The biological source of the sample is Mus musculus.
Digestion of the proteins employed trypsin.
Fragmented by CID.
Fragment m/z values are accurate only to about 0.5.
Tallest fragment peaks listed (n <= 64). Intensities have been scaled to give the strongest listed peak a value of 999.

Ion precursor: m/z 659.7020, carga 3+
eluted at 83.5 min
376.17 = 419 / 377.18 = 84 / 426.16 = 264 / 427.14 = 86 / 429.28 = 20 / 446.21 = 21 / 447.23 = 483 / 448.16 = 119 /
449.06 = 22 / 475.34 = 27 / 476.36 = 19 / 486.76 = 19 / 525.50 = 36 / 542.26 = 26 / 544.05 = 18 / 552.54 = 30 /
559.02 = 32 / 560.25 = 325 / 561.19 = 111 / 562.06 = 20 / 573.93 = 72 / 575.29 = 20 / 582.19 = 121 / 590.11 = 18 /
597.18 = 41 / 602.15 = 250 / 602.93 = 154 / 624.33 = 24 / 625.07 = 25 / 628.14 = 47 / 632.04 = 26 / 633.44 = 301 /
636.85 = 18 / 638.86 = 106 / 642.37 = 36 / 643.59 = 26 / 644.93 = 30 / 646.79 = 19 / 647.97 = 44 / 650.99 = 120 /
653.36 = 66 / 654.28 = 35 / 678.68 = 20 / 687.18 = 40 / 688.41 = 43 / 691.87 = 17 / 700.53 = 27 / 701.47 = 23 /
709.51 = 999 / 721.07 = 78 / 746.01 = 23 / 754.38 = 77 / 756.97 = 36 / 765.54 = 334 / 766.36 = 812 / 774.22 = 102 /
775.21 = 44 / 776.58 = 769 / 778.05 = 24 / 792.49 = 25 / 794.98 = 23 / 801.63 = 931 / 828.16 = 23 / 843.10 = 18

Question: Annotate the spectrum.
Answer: 376.17 = y1 +K[TMT6plex], 447.23 = y2 +A, 560.25 = y3 +I, 766.36 = y13^2+, 446.21 = b2 +[TMT6plex]-SE, 687.18 = b5 +LGA, 774.22 = b6 +S, 709.51 = b12^2+, 801.63 = b14^2+ +IA, 650.99 = b11-H2O^2+, 602.15 = b10^2+ or y9^2+, 377.18 = y1 isotope, 448.16 = y2 isotope, 561.19 = y3 isotope, 775.21 = b6 isotope

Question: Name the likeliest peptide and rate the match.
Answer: [TMT6plex]-SELGASSENVDVIAK[TMT6plex]
Probability correct: 99%